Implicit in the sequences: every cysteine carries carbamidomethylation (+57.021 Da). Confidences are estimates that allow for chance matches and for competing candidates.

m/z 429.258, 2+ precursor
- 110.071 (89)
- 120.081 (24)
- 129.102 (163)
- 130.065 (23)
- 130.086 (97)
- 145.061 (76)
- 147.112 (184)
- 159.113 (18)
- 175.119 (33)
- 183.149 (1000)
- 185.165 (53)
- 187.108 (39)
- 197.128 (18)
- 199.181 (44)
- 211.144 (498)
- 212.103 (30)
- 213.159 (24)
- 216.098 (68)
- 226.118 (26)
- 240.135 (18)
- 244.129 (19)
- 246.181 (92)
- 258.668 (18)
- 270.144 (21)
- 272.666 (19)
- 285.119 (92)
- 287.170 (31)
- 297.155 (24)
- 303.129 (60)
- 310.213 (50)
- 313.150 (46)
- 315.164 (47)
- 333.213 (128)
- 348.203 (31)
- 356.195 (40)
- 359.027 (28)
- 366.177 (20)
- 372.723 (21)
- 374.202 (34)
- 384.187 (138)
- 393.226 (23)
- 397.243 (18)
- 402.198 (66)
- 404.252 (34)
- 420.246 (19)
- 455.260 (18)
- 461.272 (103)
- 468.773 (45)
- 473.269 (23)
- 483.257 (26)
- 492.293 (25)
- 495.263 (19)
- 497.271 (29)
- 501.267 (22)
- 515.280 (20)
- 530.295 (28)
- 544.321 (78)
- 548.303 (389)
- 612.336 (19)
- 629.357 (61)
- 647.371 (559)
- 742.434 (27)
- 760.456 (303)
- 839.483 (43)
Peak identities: a2+ = 183.149, y7+ = 647.371, b2+ = 211.144, y6+ = 548.303, y8+ = 760.456, y1+ = 147.112, y1-H2O+ = 129.102, y3+ = 333.213, y5+ = 461.272, y1-NH3+ = 130.086, y2+ = 246.181, int. SG = 145.061, int. SGA = 216.098, y7-H2O+ = 629.357, int. SGAS = 303.129, int. LV-CO = 185.165, b3+ = 310.213, int. VSGA = 315.164, int. VS = 187.108, y4+ = 404.252, y6-H2O+ = 530.295, int. VSG-H2O = 226.118, int. LV = 213.159, int. VSG = 244.129, b7+ = 612.336, int. VS-CO = 159.113, b4+ = 397.243
Sequence: PLVSGASVK
Assignment confidence: very high, 99%
Modifications: none | Chemical formula: C38H68N10O12 | Matched intensity: 76% | Cleavages seen: 8 of 8 | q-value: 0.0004 | From protein: Large ribosomal subunit protein bL21 (rplU, Q1LIP8) | Residues: 52-60 | Protein's organism: Cupriavidus metallidurans | Specificity: one end was not made by the enzyme

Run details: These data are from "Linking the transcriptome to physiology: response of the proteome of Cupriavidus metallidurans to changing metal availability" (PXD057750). The sample derives from Cupriavidus metallidurans CH34. The sample: medium: Tris-buffered mineral salt medium with sodium gluconate. The proteins were cleaved with trypsin. Instrument = Orbitrap Exploris 480; fragmentation = HCD.